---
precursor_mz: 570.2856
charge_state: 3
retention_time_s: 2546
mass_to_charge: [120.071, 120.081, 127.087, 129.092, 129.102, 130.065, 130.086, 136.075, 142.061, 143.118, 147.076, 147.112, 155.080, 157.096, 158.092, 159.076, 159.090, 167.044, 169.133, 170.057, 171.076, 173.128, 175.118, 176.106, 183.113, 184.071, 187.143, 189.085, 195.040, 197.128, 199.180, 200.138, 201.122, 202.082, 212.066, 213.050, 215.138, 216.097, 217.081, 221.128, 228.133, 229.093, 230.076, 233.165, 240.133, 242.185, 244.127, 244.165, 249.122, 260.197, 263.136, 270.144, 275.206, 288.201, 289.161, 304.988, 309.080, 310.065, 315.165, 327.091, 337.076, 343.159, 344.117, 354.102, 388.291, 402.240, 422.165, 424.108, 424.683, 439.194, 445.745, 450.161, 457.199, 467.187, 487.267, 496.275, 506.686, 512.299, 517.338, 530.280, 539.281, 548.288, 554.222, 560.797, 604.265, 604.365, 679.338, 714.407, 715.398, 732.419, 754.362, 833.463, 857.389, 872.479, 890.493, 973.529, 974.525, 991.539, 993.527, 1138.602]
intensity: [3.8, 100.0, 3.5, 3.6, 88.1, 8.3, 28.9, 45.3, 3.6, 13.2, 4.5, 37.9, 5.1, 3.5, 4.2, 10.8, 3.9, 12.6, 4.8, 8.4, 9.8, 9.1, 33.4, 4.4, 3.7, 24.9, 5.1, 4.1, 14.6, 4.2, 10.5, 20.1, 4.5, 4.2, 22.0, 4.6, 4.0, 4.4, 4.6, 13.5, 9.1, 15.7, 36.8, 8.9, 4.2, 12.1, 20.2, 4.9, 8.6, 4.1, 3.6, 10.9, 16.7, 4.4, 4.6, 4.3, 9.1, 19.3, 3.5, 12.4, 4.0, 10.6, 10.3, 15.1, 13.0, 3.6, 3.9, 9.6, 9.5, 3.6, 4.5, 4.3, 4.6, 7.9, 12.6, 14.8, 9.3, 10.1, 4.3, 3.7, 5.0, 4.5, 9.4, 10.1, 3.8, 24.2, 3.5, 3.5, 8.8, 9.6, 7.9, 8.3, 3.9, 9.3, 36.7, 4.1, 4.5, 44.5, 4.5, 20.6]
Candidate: NNDNLFTGTQSELKK (0.99)
Mods: none; Intensity explained: 60%; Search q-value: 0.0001; From protein: Synaptonemal complex protein 3 (Sycp3, P70281); Location: 210-224; Species: Mus musculus; Neutral mass: 1707.835 Da
Fragment ions:
120.081: immonium F
129.102: y1-H2O+
130.086: y1-NH3+
147.112: y1+
159.076: int(TG)
189.085: int(SE-CO)
200.138: int(NL-CO)
202.082: int(ND-CO)
212.066: b2-NH3+
216.097: int(QS)
217.081: int(SE)
221.128: int(FT-CO)
228.133: int(NL)
229.093: b2+
230.076: int(ND)
242.185: int(LK)
249.122: int(FT)
275.206: y2+
327.091: b3-NH3+
343.159: int(DNL)
344.117: b3+
388.291: y3+
445.745: y8++
457.199: int(NDNL)
487.267: y9-H2O++
496.275: y9++
517.338: y4+
554.222: b5-NH3+
560.797: y10-H2O++
604.365: y5+
714.407: y6-H2O+
715.398: y6-NH3+
732.419: y6+
833.463: y7+
872.479: y8-H2O+
890.493: y8+
973.529: y9-H2O+
974.525: y9-NH3+
991.539: y9+
1138.602: y10+

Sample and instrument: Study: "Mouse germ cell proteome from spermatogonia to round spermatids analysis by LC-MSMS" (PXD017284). Sample organism: Mus musculus. Recorded for this sample: material: male germ cells; fraction: fraction 2. For digestion, trypsin was used. Fragmentation was carried out by HCD, with Q Exactive HF as the instrument.